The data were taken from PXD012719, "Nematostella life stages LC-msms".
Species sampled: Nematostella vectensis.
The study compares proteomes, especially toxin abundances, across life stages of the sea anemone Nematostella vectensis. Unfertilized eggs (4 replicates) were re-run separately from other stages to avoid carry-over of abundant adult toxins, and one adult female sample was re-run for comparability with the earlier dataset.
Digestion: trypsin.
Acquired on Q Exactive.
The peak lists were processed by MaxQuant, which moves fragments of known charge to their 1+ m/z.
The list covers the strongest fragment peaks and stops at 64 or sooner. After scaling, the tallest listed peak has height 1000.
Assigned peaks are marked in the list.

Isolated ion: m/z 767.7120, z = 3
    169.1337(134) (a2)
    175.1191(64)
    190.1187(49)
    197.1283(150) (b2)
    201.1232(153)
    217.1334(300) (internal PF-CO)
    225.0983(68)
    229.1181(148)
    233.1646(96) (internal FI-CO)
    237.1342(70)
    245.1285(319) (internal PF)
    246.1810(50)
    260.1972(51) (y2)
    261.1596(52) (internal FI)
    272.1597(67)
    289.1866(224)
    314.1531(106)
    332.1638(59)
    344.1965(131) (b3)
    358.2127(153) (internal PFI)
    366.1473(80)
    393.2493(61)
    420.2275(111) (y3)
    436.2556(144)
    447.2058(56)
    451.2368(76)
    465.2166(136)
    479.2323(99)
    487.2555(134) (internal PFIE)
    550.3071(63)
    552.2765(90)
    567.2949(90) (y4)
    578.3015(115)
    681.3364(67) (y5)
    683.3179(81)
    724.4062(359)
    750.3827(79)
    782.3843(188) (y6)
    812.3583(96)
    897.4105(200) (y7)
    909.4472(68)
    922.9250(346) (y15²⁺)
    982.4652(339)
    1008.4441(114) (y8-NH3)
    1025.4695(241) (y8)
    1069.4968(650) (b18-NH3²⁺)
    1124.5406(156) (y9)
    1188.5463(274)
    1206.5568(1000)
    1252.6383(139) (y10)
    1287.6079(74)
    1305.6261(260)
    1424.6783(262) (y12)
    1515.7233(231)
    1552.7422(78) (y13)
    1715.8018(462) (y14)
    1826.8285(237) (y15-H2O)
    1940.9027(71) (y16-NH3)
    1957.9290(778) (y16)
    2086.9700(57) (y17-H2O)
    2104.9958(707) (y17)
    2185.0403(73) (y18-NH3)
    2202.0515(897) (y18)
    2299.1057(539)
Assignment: VPFIEYQGDKVQDTNFC(cam)IK
Posterior probability: 0.99
Mass error: -0.2 ppm; Share of listed intensity explained: 58%; Protein: Failed axon connections homolog (NEMVEDRAFT_v1g98829, A7RZI7); Position in protein: 48-66; Organism: Nematostella vectensis